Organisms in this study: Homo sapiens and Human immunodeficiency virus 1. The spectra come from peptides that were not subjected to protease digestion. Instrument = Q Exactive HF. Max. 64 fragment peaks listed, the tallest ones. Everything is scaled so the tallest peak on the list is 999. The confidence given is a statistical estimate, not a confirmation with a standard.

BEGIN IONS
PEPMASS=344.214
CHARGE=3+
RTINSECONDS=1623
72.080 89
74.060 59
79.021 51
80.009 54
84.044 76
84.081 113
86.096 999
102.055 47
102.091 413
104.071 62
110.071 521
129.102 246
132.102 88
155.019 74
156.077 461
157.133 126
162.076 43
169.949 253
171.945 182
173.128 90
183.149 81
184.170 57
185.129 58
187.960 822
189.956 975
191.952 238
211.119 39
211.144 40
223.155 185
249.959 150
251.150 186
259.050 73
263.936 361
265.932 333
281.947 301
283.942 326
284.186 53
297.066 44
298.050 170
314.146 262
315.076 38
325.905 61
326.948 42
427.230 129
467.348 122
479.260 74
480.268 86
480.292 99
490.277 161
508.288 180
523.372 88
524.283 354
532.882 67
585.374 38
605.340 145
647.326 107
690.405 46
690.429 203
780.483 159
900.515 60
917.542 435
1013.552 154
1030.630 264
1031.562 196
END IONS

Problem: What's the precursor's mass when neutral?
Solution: 1029.620 Da, i.e. (m/z − 1.00728) × 3.

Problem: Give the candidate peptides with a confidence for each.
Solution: IARPLPRAH (confidence 99%)

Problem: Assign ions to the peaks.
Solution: immonium L/I at 86.096 | immonium H at 110.071 | y_1 at 156.077 | a_2 at 157.133 | b_2 at 185.129 | y_4 at 480.268 | y_6 at 690.405 | y_8-NH3 at 900.515 | y_8 at 917.542 | precursor at 1030.630
Further peaks fit a co-eluting peptide: HIKEPLGTH, charge 3, m/z 344.53; its peaks: b_2 at 251.150 | y_3 at 314.146 | y_4 at 427.230 | b_4 at 508.288 | y_5 at 524.283 | b_5 at 605.340